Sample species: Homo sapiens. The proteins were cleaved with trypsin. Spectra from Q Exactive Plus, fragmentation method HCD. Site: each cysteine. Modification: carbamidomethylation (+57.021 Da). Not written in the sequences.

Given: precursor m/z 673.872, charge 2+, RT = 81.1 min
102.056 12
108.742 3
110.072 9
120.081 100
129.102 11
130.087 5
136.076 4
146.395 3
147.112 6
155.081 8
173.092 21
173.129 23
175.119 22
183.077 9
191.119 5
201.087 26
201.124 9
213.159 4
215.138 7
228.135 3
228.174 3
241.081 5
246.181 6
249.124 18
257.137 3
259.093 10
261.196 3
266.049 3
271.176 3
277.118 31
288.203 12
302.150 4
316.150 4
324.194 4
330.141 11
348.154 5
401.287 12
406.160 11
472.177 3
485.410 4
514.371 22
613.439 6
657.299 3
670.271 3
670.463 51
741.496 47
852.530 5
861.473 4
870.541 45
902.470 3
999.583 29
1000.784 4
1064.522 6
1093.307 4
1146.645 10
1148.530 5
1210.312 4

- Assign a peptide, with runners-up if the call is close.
  EAFEEAGVLLLR (0.99)

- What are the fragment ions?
  175.119: y(1), 288.203: y(2), 401.287: y(3), 514.371: y(4), 613.439: y(5), 670.463: y(6), 741.496: y(7), 870.541: y(8), 999.583: y(9), 1146.645: y(10), 201.087: b(2), 348.154: b(3), 271.176: y(2)-NH3, 852.530: y(8)-H2O, 183.077: b(2)-H2O, 330.141: b(3)-H2O, 102.056: a(1), 173.092: a(2), 213.159: int(VL), 228.135: int(AGV), 241.081: int(EE-H2O), 249.124: int(FE-CO), 259.093: int(EE), 277.118: int(FE), 406.160: int(FEE), 120.081: immonium F

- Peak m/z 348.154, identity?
  Ion b(3) is the peak at m/z 348.154: the first 3 residues (EAF), charge 1+.

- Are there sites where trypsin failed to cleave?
  No.

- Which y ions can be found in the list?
  y1, y2, y3, y4, y5, y6, y7, y8, y9 and y10.